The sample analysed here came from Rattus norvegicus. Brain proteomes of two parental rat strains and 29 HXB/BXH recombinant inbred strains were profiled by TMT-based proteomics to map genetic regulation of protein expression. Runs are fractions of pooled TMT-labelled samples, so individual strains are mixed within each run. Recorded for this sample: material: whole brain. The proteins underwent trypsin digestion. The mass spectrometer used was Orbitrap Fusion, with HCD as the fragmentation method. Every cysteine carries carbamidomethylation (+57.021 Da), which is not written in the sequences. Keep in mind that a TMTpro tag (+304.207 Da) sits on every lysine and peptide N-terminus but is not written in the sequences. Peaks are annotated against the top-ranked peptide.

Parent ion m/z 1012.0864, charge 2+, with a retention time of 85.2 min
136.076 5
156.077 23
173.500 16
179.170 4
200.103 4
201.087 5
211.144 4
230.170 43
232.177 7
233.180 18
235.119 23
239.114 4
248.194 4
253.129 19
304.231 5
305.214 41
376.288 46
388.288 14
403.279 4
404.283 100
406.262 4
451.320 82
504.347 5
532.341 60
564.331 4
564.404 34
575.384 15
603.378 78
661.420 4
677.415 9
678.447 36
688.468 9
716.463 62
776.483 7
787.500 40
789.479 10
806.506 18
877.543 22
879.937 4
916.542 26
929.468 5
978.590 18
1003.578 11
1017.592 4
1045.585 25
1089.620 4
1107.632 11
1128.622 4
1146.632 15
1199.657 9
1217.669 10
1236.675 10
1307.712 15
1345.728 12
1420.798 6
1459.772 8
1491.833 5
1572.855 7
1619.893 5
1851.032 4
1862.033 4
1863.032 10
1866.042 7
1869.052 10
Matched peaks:
ion	m/z
y1 +K	451.320
y2 +L	564.404
y3 +N	678.447
y4 +Q	806.506
y5 +A	877.543
y6 +T	978.590
y7 +E	1107.632
y8 +E	1236.675
y9 +A	1307.712
y10 +L	1420.798
y11 +A	1491.833
y12 +Q	1619.893
b1 +V	404.283
b2 +Q	532.341
b3 +A	603.378
b4 +L	716.463
b5 +A	787.500
b6 +E	916.542
b7 +E	1045.585
b8 +T	1146.632
b9 +A	1217.669
b10 +Q	1345.728
b11 +N	1459.772
b12 +L	1572.855
y3-NH3	661.420
y4-NH3	789.479
y7-H2O	1089.620
b8-H2O	1128.622
b9-H2O	1199.657
a1	376.288
a2	504.347
a3	575.384
a4	688.468
a7	1017.592
precursor-NH3²⁺	1003.578
QA internal	200.103
AE internal	201.087
cleaved tag	305.214
Peptide: VQALAEETAQNLK, very high
Error: -1.2 ppm; Share of listed intensity explained: 77%; Source protein: Exocyst complex component 8 (Exoc8, O54924); Residues: 44-56; Observed mass: 2022.158 Da; Stretches of unproven order: none